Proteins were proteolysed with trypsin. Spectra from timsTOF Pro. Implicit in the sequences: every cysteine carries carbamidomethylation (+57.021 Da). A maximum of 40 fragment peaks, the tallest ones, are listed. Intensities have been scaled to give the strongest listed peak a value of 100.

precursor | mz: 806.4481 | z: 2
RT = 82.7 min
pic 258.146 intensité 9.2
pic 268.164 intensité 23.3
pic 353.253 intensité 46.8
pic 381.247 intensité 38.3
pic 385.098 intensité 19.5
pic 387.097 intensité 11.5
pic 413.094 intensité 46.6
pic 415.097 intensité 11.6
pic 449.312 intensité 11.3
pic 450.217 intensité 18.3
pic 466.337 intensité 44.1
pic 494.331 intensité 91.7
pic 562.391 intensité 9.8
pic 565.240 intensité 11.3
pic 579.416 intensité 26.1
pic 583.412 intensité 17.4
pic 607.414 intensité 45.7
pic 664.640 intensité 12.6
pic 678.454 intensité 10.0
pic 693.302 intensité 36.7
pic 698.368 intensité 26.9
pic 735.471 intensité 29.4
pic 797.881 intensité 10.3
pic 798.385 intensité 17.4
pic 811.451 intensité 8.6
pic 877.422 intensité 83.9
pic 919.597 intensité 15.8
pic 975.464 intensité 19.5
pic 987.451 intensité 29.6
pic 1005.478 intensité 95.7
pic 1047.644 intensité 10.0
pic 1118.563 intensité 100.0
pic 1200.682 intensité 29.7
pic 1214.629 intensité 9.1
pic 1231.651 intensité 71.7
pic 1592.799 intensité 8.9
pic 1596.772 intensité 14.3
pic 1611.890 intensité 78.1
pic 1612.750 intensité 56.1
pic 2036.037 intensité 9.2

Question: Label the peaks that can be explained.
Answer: 450.217 y4; 565.240 y5 +D; 693.302 y6 +Q; 877.422 y8 +AI; 1005.478 y9 +Q; 1118.563 y10 +L; 1231.651 y11 +L; 268.164 b3 +GPL; 381.247 b4 +I; 494.331 b5 +L; 607.414 b6 +L; 735.471 b7 +Q; 919.597 b9 +AI; 1047.644 b10 +Q; 258.146 y2-H2O; 1214.629 y11-NH3; 353.253 a4; 466.337 a5; 579.416 a6; 1611.890 p; 678.454 PLILLQ internal

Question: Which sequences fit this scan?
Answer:
1. GPLILLQAIQDSSEK	almost certain, 99%